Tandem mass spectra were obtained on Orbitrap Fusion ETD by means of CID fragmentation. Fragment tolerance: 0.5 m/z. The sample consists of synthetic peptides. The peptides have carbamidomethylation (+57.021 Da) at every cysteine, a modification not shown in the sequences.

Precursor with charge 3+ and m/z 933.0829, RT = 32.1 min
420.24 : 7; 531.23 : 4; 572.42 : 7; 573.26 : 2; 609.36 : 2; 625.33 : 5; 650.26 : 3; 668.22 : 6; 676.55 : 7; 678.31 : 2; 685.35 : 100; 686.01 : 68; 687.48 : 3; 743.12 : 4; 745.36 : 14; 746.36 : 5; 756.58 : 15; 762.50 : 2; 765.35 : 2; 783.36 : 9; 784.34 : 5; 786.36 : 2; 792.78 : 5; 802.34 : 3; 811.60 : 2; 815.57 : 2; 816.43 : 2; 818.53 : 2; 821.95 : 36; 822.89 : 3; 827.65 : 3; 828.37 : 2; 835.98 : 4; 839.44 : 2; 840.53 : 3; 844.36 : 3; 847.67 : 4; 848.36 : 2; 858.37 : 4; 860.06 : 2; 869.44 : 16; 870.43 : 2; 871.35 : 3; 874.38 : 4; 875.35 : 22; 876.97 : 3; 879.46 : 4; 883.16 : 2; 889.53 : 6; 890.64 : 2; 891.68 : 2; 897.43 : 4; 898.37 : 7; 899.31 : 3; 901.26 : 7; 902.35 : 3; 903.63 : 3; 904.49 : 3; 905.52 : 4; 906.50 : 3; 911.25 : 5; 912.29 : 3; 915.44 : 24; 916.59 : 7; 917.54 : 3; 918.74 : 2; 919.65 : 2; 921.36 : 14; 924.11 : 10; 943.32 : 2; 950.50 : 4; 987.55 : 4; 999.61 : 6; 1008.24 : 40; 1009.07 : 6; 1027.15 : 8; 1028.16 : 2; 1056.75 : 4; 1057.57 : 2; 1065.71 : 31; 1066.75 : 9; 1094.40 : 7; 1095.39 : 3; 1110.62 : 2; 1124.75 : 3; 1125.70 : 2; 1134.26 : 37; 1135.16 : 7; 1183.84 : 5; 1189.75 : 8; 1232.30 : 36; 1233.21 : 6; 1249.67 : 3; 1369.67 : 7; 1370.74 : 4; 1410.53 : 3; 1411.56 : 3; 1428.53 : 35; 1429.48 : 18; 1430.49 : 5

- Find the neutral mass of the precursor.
  The neutral mass is 2796.227 Da, from (m/z − 1.00728) × 3.

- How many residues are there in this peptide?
  Residues: 24.

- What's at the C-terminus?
  The residue is arginine (R).

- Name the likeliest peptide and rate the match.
  SSCPVHDCPSWDPERLEPVETGSR
Reliability: 0.99

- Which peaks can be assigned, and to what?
  y(4) = 420.24 | b(6) = 668.22 | y(12)^2 = 685.35 | y(7) = 745.36 | y(7) iso1 = 746.36 | y(19)^3 = 756.58 | b(7) = 783.36 | b(7) iso1 = 784.34 | y(21)^3 = 821.95 | y(8) = 874.38 | y(22)^3 or b(23)^3 = 875.35 | a(8) = 915.44 | b(8) = 943.32 | y(9) = 987.55 | y(17)^2 = 1008.24 | b(17)^2 = 1027.15 | y(18)^2 = 1065.71 | y(19)^2 = 1134.26 | y(21)^2 = 1232.30 | y(12) = 1369.67 | y(12) iso1 = 1370.74 | b(12) = 1428.53 | b(12) iso1 = 1429.48